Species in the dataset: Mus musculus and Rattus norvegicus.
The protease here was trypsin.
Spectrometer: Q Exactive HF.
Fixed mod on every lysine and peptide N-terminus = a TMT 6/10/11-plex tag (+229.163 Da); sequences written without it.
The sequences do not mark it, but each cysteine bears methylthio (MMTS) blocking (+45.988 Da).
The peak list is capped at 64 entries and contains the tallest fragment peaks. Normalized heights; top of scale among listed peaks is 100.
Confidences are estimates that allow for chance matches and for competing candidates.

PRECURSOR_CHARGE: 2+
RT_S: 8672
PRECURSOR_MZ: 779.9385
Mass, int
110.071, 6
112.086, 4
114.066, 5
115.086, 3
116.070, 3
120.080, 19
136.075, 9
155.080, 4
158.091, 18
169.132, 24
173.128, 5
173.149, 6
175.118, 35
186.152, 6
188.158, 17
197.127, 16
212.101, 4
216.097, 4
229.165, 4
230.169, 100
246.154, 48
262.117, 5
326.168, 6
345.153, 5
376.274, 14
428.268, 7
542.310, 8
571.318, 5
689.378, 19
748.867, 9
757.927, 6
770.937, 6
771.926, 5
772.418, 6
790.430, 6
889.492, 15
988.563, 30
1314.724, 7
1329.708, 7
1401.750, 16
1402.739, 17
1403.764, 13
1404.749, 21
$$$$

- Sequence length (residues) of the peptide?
  Peptide length = 12 residues.

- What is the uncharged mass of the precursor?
  First m/z − 1.00728, then × 2: 1557.862 Da.

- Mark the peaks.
  230.169 → whole tag
246.154 → y2
175.118 → y1
988.563 → b7
120.080 → F immonium
689.378 → b4
158.091 → y1-17
889.492 → b6
542.310 → b3
428.268 → b2
790.430 → b5
770.937 → precursor-18^2+
326.168 → internal PVE
772.418 → b5-18
571.318 → y5
112.086 → R-17 immonium

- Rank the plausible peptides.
  PTNFTVVPVEAR [99%]

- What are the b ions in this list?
  b2, b3, b4, b5, b6 and b7.